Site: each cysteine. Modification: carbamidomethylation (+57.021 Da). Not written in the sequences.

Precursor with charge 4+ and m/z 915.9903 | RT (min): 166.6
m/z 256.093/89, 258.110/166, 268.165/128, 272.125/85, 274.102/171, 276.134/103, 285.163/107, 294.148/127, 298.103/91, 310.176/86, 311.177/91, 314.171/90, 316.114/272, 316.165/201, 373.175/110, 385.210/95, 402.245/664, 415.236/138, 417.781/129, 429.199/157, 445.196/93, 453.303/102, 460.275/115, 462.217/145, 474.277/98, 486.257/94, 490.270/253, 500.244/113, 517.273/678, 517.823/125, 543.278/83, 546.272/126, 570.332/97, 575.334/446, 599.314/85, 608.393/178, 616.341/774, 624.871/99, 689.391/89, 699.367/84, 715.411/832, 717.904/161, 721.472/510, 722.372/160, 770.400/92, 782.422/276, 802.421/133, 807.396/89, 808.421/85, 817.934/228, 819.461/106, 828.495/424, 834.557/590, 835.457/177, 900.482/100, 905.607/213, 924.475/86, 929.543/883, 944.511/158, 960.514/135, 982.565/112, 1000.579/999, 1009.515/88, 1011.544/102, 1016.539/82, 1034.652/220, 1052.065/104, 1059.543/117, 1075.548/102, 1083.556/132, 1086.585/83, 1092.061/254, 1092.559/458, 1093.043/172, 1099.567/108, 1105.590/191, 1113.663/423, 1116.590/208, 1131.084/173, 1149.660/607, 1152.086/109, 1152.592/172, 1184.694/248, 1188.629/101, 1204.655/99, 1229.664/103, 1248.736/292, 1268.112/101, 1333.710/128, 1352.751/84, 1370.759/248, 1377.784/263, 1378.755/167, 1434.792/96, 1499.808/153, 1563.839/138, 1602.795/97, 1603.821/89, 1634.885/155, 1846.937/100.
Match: LKEIYATVQAQLAEAGVEADKVEVGNVLFDLEAK
Certainty: 90%
Modifications: none
Elemental formula: C164H266N40O54
Theoretical neutral mass: 3659.9298 Da
Share of listed intensity explained: 13%
Bonds covered: 11 of 33
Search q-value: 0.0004
Source protein: Polyribonucleotide nucleotidyltransferase (pnp, Q1LPW7)
Protein's organism: Cupriavidus metallidurans
Neutral mass: 3659.932 Da
Interpreted peaks: [(715.411, "b13^2+"), (1116.590, "y21^2+"), (1105.590, "y10"), (835.457, "y7"), (1152.592, "y22^2+ M+1"), (722.372, "y6"), (802.421, "b7-NH3"), (1333.710, "y12"), (460.275, "y4"), (1152.086, "y22^2+"), (819.461, "b7"), (1052.065, "y20^2+"), (1204.655, "y11"), (1016.539, "y19^2+")]
Probable second peptide in the scan: LVGDTPFAVMLADDLLDGGKDLPVM(ox)K, 3+, precursor 916.14. Ions: y2 294.148, b4 385.210, b5 486.257, y4 490.270, b9 900.482, y9 960.514, y10 1075.548, y11 1188.629, y17 1846.937

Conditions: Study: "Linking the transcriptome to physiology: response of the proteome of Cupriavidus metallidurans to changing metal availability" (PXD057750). The sample comes from Cupriavidus metallidurans CH34. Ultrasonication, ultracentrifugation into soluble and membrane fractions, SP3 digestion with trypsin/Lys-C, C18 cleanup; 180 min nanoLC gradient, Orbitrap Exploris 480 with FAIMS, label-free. Recorded for this sample: medium: Tris-buffered mineral salt medium with sodium gluconate. Protein digestion was performed with trypsin. The measurements used Orbitrap Exploris 480 as the mass spectrometer and HCD for fragmentation.